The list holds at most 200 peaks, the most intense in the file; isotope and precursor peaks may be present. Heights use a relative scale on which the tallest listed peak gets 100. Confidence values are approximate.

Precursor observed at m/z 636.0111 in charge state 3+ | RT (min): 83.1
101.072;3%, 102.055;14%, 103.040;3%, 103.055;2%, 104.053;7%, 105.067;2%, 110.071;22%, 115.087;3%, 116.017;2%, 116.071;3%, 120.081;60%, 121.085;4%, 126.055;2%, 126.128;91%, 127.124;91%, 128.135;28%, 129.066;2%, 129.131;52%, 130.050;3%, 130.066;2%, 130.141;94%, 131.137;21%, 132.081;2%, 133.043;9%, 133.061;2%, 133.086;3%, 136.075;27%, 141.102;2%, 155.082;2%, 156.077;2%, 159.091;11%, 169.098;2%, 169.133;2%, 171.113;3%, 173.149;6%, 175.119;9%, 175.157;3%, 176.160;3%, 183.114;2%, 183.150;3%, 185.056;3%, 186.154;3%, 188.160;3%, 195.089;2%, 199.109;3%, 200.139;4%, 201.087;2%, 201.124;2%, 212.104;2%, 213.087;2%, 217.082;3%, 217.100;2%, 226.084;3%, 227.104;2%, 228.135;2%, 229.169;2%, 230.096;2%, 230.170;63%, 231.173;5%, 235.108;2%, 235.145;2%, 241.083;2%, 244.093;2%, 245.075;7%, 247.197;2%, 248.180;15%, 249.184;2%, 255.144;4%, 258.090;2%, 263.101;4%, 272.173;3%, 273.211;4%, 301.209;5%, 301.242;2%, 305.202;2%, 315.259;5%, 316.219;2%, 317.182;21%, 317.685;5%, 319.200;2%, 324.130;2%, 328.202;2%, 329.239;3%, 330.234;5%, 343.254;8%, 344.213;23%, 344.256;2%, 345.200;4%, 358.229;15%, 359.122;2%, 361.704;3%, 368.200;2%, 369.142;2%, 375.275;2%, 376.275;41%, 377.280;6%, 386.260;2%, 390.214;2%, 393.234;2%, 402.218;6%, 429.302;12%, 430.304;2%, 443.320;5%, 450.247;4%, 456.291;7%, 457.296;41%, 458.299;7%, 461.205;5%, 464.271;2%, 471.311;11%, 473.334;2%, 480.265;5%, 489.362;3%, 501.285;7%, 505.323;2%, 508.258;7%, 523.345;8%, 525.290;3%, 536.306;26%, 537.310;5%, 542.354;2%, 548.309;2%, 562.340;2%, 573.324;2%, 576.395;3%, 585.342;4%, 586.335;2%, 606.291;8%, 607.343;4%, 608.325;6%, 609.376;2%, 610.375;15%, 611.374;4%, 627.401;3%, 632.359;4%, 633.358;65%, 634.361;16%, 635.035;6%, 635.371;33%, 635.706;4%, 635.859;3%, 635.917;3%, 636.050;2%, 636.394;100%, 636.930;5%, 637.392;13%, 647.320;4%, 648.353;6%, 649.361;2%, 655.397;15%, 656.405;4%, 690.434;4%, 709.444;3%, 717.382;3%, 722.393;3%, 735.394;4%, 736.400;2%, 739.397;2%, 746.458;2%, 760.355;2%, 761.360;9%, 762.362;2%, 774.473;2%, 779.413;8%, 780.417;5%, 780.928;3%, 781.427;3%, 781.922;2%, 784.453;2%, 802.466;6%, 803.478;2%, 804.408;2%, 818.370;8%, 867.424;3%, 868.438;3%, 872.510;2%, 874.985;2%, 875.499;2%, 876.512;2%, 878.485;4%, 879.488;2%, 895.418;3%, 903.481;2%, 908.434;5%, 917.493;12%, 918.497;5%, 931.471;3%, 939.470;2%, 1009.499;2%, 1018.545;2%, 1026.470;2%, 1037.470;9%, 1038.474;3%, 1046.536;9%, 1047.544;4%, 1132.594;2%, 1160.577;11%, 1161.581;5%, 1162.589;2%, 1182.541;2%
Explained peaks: y1 +K[+229.1629] 376.275; y2 +C[+57.0215] 536.306; y3 +P 633.358; y3++ 317.182; b1 +[+229.1629]-N 344.213; b2 +I 457.296; b6 917.493; b7 +E 1046.536; b8 +N 1160.577; a1 316.219; a2 429.302; a7 1018.545; internal PSFE 461.205; Imm-E 102.055; Imm-F 120.081; Imm-C(cam) 133.043; cleaved tag 230.170; reporter ion 126.128; reporter ion 127.124; reporter ion 128.135; reporter ion 129.131; reporter ion 130.141; reporter ion 131.137; Imm-F 13C 121.085; cleaved tag 13C 231.173; y3++ 13C 317.685; y1 13C 377.280; a2 13C 430.304; b2 13C 458.299; y2 13C 537.310; y3 13C 634.361; b6 13C 918.497; b7 13C 1047.544; b8 13C 1161.581; b8 13C2 1162.589
Peptide matches: {"[+229.1629]-NIPSFEENLPC[+57.0215]K[+229.1629]": "near certain"}
Cleavages seen: 8 of 11 | Species: Equus caballus | Measured neutral mass: 1905.011 Da

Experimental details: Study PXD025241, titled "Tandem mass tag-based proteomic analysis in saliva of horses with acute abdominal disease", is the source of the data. Sample source (organism): Equus caballus. Experimental condition: material: saliva; mixed conditions: acute abdominal disease and healthy horses with pooled internal standard. Digestion: trypsin. The mass spectrometer was Q Exactive Plus.